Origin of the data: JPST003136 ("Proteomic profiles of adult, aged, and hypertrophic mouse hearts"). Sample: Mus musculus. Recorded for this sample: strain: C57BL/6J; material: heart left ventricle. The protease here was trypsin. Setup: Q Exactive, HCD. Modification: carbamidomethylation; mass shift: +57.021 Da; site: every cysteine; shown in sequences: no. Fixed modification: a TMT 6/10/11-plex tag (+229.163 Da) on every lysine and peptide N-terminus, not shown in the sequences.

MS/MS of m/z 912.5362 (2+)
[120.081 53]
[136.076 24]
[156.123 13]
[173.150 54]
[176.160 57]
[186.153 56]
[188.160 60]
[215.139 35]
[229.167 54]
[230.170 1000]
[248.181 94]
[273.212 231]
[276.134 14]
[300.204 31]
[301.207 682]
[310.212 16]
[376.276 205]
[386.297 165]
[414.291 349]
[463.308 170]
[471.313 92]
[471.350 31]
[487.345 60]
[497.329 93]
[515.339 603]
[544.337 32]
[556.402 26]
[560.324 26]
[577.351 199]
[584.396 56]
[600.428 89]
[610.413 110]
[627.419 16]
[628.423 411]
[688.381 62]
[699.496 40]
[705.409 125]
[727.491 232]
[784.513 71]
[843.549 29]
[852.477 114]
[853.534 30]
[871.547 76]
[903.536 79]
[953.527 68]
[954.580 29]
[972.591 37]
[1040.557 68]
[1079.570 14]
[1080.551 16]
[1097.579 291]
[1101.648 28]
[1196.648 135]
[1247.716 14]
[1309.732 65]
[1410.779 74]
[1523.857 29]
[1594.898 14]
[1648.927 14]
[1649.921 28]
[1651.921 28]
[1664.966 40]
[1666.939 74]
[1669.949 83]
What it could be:
1) AITLVGSTFQNSK (confidence 0.99)
Formula: C76[13C]8H140N18[15N]2O24
Backbone bonds with an ion: 12 of 12
Protein: Myosin light chain kinase 3 (Mylk3, Q3UIZ8)
Species: Mus musculus
What each peak is: y1 (376.276), y2 (463.308), y3 (577.351), y4 (705.409), y5 (852.477), y6 (953.527), y7 (1040.557), y8 (1097.579), y9 (1196.648), y10 (1309.732), y11 (1410.779), y12 (1523.857), b1 (301.207), b2 (414.291), b3 (515.339), b4 (628.423), b5 (727.491), b6 (784.513), b7 (871.547), b8 (972.591), b10 (1247.716), y3-NH3 (560.324), y4-NH3 (688.381), y8-H2O (1079.570), y8-NH3 (1080.551), b3-H2O (497.329), b4-H2O (610.413), b7-H2O (853.534), b8-H2O (954.580), b9-H2O (1101.648), a1 (273.212), a2 (386.297), a3 (487.345), a4 (600.428), a5 (699.496), a7 (843.549), p-H2O 2+ (903.536), int(IT) (215.139), int(FQ) (276.134), imm. F (120.081), cleaved tag (230.170)